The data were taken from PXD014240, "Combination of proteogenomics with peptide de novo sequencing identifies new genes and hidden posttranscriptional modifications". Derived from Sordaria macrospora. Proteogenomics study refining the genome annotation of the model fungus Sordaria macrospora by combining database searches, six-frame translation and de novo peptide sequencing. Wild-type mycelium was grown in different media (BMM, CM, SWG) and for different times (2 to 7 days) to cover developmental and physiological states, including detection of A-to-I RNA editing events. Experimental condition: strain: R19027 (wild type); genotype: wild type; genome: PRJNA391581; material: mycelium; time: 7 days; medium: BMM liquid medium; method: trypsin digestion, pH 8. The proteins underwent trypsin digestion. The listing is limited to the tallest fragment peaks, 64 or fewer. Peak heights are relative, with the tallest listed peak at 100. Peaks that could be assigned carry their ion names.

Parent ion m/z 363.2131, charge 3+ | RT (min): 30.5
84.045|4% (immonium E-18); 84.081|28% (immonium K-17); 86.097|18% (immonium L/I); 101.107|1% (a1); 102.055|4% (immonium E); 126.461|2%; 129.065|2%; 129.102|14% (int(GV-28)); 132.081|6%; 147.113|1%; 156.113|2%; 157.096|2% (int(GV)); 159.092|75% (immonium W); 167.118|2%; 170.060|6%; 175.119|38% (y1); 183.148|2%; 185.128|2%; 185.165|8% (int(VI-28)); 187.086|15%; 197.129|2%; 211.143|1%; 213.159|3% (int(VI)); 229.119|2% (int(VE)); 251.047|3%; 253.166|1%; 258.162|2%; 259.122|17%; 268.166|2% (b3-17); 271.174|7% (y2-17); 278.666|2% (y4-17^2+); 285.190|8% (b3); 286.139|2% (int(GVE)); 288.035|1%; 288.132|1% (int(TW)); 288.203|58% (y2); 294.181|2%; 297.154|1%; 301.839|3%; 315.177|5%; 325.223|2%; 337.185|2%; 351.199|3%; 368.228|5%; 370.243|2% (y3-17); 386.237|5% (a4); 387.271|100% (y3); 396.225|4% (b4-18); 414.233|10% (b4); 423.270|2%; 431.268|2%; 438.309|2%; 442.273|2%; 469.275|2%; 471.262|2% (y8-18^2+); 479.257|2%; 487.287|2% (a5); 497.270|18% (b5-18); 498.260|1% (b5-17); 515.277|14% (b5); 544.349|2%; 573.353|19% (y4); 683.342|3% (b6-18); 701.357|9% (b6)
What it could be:
1. KGVETWVIR (prob. 0.99)
Theoretical neutral mass: 1086.6186 Da | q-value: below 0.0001 | Protein match: Uncharacterized protein (SMACR_05274, A0A8S9A481) | Residues: 48-56 | Taxon: Sordaria macrospora | Neutral mass: 1086.617 Da | Order not shown by the fragments: K1-V3